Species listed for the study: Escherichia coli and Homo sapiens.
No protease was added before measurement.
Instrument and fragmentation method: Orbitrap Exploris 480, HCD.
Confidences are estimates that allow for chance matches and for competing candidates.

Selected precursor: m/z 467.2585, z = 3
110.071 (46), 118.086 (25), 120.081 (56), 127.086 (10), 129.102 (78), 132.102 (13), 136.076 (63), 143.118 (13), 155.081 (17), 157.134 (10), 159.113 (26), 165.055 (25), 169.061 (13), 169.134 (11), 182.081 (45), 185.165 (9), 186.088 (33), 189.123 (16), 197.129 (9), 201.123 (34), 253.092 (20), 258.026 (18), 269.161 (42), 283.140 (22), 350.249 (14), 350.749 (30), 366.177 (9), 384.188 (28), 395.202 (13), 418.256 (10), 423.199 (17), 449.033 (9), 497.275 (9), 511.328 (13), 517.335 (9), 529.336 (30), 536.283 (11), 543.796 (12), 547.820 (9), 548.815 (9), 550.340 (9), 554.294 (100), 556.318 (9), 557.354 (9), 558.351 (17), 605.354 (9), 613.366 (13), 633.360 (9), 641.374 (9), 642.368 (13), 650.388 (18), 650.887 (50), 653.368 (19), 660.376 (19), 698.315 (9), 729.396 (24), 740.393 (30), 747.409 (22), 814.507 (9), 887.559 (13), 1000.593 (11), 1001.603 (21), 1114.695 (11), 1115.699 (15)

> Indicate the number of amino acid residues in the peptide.
Length: 13 residues.

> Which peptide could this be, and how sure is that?
KVISTMSVGIDHL, very high, 99%

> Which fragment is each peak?
554.294  y5
110.071  Imm-H
269.161  y2
740.393  y7
529.336  b5
384.188  y3
729.396  b7-H2O
747.409  b7
660.376  b6
653.368  y6
423.199  internal-GIDH
511.328  b5-H2O
132.102  y1
642.368  b6-H2O
536.283  y5-H2O
366.177  y3-H2O
497.275  y4